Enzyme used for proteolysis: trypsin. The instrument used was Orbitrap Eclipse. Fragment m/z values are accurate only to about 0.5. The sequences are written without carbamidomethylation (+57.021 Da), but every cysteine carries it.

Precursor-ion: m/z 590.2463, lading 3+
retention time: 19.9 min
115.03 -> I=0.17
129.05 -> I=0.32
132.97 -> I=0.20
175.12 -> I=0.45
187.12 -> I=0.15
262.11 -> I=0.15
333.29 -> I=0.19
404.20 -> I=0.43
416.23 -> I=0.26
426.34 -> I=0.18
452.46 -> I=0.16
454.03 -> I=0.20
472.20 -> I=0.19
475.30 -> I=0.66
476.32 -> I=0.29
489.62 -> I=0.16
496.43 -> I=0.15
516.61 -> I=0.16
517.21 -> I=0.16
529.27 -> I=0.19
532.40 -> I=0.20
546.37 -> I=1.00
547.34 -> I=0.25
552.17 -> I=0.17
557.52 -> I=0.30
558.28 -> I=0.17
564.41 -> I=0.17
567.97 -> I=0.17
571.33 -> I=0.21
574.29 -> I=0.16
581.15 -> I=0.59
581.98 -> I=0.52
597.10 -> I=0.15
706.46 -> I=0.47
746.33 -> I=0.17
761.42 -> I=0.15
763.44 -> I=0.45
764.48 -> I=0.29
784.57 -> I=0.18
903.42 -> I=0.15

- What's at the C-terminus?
  Arginine, symbol R.

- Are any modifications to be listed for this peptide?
  No.

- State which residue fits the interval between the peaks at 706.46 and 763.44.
  Observed 56.98, residue mass 57.02, matched to glycine (G).

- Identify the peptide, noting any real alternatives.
  AADCVSDEGTGCAAAASR
Probability: 99%
Runners-up: -

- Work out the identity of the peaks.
  175.12: y1, 262.11: y2, 333.29: y3, 404.20: y4, 452.46: y10-H2O²⁺, 475.30: y5, 476.32: y5 M+1, 517.21: b5, 532.40: b11²⁺, 546.37: y6, 547.34: y6 M+1, 574.29: y12-H2O²⁺, 706.46: y7, 763.44: y8, 764.48: y8 M+1

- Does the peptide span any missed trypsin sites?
  Zero missed sites.

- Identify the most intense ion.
  m/z 546.37, ion y6, the last 6 residues (AAAASR), charge 1+.